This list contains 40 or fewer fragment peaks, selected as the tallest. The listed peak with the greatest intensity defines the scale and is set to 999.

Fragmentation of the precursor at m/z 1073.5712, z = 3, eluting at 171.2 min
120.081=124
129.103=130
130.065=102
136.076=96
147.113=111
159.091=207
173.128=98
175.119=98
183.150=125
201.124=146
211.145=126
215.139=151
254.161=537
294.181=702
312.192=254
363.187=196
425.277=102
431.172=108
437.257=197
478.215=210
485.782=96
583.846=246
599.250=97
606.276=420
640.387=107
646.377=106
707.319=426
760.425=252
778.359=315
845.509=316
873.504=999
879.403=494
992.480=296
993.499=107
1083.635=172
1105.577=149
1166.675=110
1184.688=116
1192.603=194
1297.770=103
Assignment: RPHAAINLPLTLISLDDWSLITATGADSEK - 0.99
Modifications: none
Elemental formula: C143H232N38O46
Share of listed intensity explained: 92%
Cleavages seen: 18 of 29
Source protein: tRNA-modifying protein YgfZ (PMI2017, B4F0N5)
Taxon: Proteus mirabilis
What each peak is:
m/z 147.113: y_1+
m/z 363.187: y_3+
m/z 478.215: y_4+
m/z 606.276: y_6+
m/z 707.319: y_7+
m/z 778.359: y_8+
m/z 879.403: y_9+
m/z 992.480: y_10+
m/z 1105.577: y_11+
m/z 1192.603: y_12+
m/z 254.161: b_2+
m/z 646.377: b_6+
m/z 760.425: b_7+
m/z 873.504: b_8+
m/z 437.257: b_8++
m/z 485.782: b_9++
m/z 1083.635: b_10+
m/z 1184.688: b_11+
m/z 1297.770: b_12+
m/z 129.103: y_1-H2O+
m/z 1166.675: b_11-H2O+
m/z 583.846: b_11-H2O++
m/z 640.387: b_12-H2O++
m/z 845.509: a_8+
m/z 173.128: int. IS-CO
m/z 183.150: int. LP-CO
m/z 201.124: int. IS
m/z 211.145: int. LP
m/z 215.139: int. LT
m/z 294.181: int. PLT-H2O
m/z 312.192: int. PLT
m/z 425.277: int. LPLT
m/z 159.091: imm W

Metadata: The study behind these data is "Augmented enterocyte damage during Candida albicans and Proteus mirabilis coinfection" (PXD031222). The study covers Candida albicans and Proteus mirabilis HI4320. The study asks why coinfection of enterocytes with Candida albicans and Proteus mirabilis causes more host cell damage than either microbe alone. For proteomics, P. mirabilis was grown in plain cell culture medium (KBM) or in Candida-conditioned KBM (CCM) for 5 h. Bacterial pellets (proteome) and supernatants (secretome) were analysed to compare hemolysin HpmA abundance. The sample: strain: HI4320; medium: KBM cell culture medium; treatment: none (unconditioned medium); time: 5 h. The proteins had been digested by trypsin. Measured on Q Exactive HF.